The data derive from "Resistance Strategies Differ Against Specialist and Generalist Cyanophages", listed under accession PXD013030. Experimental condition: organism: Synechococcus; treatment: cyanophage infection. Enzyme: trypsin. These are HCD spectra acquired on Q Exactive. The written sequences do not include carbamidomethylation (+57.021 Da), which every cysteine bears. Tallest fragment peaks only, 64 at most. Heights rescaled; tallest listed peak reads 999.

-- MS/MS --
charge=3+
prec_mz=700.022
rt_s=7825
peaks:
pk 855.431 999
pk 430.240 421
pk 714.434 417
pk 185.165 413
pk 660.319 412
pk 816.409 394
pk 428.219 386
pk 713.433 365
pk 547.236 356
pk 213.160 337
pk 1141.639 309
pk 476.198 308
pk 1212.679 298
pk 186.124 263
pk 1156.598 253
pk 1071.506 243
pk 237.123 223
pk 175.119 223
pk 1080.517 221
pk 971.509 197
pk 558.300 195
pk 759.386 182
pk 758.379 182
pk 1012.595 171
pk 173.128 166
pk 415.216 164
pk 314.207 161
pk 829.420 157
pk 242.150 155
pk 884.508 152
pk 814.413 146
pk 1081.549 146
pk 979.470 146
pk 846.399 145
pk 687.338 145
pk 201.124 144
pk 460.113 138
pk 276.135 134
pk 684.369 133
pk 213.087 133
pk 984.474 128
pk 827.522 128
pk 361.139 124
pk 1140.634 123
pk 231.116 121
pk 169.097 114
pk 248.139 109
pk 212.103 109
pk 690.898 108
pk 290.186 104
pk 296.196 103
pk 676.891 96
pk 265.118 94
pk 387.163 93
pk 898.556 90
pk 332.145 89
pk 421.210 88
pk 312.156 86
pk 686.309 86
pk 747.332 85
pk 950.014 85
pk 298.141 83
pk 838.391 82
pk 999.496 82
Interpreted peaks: -
Shortlist: no confident match
Neutral mass: 2097.044 Da